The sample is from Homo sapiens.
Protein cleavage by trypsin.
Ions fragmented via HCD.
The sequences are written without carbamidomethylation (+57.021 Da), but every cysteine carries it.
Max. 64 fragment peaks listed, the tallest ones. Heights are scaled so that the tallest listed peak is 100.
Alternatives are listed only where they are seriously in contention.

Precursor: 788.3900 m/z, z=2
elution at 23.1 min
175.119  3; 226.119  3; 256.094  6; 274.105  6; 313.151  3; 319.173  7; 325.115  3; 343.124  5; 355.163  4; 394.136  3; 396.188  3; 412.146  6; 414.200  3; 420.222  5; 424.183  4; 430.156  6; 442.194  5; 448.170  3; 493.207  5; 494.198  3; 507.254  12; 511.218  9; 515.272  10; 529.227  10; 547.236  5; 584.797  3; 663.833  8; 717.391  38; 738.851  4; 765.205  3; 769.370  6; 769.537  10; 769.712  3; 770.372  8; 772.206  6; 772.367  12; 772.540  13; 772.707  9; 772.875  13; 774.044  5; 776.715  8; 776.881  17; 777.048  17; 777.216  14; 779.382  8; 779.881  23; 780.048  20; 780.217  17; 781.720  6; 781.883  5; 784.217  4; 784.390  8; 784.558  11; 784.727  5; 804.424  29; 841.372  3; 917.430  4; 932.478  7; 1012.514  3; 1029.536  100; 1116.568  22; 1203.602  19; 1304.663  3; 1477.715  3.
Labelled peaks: 175.119 -> y1 +R, 319.173 -> y3 +SG, 420.222 -> y4 +T, 507.254 -> y5 +S, 717.391 -> y7 +PL, 804.424 -> y8 +S, 932.478 -> y9 +Q, 1029.536 -> y10 +P, 515.272 -> y10++, 1116.568 -> y11 +S, 1203.602 -> y12 +S, 738.851 -> y15++ +N(+0.98)GT, 547.236 -> b6, 1012.514 -> y10-NH3, 355.163 -> b4-H2O, 442.194 -> b5-H2O, 529.227 -> b6-H2O, 841.372 -> b9-H2O, 779.382 -> precursor-H2O++, 779.881 -> precursor-NH3++, 226.119 -> int PQ, 256.094 -> int N(+0.98)GT-H2O, 274.105 -> int N(+0.98)GT, 313.151 -> int SPQ
Suggested sequence: VN(+0.98)GTSSPQSPLSTSGR 90%
Modified residues: deamidation on N2
Chemical formula: C63H106N20O27
Mass error: +7.5 ppm
Cleavages seen: 11 of 15
Protein: Apoptosis-stimulating of p53 protein 1 (PPP1R13B, Q96KQ4)
Position in protein: 327-342
Taxon: Homo sapiens
Precursor neutral mass: 1574.765 Da
Order not shown by the fragments: N2-T4, P10-L11, S14-G15